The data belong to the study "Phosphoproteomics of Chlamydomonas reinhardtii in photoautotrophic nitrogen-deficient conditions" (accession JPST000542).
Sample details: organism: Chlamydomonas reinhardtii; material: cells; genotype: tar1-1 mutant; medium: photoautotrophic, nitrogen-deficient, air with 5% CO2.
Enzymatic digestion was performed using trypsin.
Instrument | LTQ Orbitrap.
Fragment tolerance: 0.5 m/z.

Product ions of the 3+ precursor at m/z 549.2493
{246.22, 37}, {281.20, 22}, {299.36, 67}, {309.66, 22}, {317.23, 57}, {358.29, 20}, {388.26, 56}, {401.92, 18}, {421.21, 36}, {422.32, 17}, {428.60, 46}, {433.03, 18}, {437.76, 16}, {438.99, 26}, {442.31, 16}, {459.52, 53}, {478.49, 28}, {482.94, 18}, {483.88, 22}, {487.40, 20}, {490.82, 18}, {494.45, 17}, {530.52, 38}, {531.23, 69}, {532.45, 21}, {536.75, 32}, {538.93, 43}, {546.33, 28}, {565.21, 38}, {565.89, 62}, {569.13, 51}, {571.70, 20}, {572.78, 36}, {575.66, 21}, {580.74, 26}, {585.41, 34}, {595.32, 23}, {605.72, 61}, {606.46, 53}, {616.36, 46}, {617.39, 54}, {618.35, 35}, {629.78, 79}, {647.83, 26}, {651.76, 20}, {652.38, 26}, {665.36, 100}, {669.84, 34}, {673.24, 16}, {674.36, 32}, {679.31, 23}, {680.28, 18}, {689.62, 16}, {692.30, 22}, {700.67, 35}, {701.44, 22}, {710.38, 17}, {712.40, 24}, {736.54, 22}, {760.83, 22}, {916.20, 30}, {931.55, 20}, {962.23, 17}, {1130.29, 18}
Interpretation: GLST[+79.9663]PGVS[+79.9663]GITGAAAAR
Posterior probability: 0.55
Alternatives: GLS[+79.9663]TPGVS[+79.9663]GITGAAAAR 0.25; GLS[+79.9663]T[+79.9663]PGVSGITGAAAAR 0.15
The doubt is over which residue is modified.
Observed mass: 1644.726 Da
Assignments, assuming the first: 246.22 y2 | 317.23 y3 | 388.26 y4 | 421.21 b4-H2O or b8-H2O(2+) | 442.31 y5-NH3 | 565.89 b11(2+) | 580.74 b13-H3PO4(2+) | 585.41 b12-H2O(2+) | 595.32 y13-H2O(2+) | 616.36 b14-H3PO4(2+) | 617.39 y7 | 629.78 b13(2+) | 651.76 b15-H3PO4(2+) | 665.36 b14(2+) | 674.36 b7-H2O | 689.62 y15-H3PO4(2+) | 692.30 b7 | 700.67 b15(2+) | 736.54 b16(2+) | 931.55 b10-H3PO4